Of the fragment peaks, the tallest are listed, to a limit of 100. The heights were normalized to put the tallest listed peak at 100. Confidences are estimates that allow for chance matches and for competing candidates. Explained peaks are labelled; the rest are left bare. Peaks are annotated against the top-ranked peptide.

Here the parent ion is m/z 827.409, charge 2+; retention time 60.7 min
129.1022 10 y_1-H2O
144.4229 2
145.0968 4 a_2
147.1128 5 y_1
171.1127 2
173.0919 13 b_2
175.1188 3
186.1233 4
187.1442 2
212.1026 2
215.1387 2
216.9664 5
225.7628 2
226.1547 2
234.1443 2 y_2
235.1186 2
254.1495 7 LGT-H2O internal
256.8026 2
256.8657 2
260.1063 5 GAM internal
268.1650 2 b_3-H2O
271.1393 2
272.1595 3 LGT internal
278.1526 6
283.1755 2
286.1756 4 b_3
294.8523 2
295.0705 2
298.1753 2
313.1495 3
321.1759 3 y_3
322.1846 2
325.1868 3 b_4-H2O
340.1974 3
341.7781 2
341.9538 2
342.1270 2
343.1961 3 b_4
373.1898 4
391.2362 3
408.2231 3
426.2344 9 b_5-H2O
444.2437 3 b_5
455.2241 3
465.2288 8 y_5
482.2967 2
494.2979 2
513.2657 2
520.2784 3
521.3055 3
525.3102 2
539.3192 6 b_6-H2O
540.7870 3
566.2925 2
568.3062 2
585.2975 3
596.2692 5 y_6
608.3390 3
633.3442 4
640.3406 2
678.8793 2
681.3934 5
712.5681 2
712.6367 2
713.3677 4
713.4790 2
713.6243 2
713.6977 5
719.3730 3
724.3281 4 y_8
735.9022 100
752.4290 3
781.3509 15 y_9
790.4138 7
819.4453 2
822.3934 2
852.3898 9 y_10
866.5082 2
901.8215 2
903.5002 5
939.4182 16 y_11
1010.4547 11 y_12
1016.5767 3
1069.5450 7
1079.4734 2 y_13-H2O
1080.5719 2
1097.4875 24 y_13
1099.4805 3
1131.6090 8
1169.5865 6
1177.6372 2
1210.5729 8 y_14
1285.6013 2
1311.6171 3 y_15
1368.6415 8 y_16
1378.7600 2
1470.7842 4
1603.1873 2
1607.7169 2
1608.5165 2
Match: TALGTLSASAGGAMGSSSK [almost certain, 99%]
PTMs: none
Elemental formula: C66H116N20O27S
Calculated mass: 1652.8039 Da
Intensity explained: 39%
Bonds covered: 15 of 18
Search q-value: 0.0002
Protein match: Protein kinase (A0A0F7SKL6)
Location: 260-278
Precursor neutral mass: 1652.803 Da
Stretches of unproven order: T1-A2, G12-A13, G15-S16

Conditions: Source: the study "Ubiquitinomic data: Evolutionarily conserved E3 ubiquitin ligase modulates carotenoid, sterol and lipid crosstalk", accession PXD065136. Biological source: Phaffia rhodozyma. Proteins were extracted from 12 h cultures in urea buffer, alkylated with iodoacetamide, digested with trypsin and desalted on C18. K-ε-GG peptides were enriched by antibody. Analysis used nanoLC C18 on a Q Exactive HF-X in positive mode, DDA top20 with HCD. Experimental condition: strain: CBS 6938; material: cells; time: 12 h culture; extract: K-ε-GG ubiquitin remnant peptide enrichment. The digestion used trypsin. Mass spectrometer: Q Exactive HF-X. Fragmentation method: HCD.